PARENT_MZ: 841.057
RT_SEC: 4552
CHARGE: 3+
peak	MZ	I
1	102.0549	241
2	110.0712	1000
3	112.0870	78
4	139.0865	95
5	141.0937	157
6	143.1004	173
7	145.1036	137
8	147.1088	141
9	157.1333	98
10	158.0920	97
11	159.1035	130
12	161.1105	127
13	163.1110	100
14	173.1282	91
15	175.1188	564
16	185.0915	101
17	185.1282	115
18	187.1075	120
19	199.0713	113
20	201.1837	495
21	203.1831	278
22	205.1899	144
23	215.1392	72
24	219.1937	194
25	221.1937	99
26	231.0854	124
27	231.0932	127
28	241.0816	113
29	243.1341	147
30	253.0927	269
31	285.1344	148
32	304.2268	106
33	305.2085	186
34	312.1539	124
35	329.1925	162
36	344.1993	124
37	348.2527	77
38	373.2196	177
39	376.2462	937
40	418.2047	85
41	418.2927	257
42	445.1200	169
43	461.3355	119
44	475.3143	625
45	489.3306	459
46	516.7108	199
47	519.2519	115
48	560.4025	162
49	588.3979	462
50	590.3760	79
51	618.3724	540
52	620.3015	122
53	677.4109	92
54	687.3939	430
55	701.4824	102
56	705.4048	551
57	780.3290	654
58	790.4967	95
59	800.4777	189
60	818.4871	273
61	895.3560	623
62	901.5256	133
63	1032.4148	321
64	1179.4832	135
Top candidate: (itraq8)-ALESLM(ox)TEFFHDC(cam)TTNER
Match confidence: confident
Other contenders: none
Molecular formula: C100[13C]7H165N28[15N]O37S2 | Matched intensity: 62% | Bonds covered: 13 of 17 | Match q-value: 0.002 | From protein: Exportin-6 (Xpo6, A6I931) | Position in protein: 10-27
Peak identities: {"110.0712": "imm H", "376.2462": "b1", "780.3290": "y6", "895.3560": "y7", "175.1188": "y1", "705.4048": "b4", "618.3724": "b3", "489.3306": "b2", "687.3939": "b4-H2O", "1032.4148": "y8", "818.4871": "b5", "253.0927": "int. HD", "102.0549": "imm E", "516.7108": "y8^2+", "800.4777": "b5-H2O", "305.2085": "intact tag", "285.1344": "int. FH", "243.1341": "int. LE", "1179.4832": "y9", "901.5256": "b6-CH4SO", "231.0932": "int. TE", "620.3015": "y5", "461.3355": "a2", "519.2519": "y4", "158.0920": "y1-NH3", "790.4967": "a5", "677.4109": "a4", "418.2047": "y3", "590.3760": "a3", "112.0870": "imm R-NH3", "348.2527": "a1", "215.1392": "int. LE-CO"}

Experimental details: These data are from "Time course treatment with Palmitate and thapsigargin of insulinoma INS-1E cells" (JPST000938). Derived from Rattus rattus. Conditions of this sample: material: INS-1E insulinoma cells; strain: INS-1E. enzyme=trypsin. Precursors were fragmented using HCD; instrument: LTQ Orbitrap Velos.